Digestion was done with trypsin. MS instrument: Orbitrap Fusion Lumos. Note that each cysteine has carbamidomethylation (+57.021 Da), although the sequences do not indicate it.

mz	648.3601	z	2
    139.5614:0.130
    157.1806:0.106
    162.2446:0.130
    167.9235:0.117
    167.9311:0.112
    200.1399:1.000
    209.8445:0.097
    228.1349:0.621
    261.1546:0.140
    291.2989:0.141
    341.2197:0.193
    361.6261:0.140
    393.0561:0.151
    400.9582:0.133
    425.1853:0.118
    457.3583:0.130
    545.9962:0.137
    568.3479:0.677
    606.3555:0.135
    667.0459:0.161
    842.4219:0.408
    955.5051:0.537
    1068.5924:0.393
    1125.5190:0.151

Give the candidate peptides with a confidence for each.
1) NIILCNPPINK	very strong, 99%

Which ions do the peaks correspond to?
200.1399 a2; 228.1349 b2; 261.1546 y2; 341.2197 b3; 568.3479 y5; 842.4219 y7; 955.5051 y8; 1068.5924 y9

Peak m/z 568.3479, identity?
That's y5 at m/z 568.3479, in other words the last 5 residues (PPINK), charge 1+.

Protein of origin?
nucleoside-diphosphate kinase (PBANKA_0104400, A0A509AAB1), residues 815 to 825.

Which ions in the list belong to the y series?
y2, y5, y7, y8 and y9.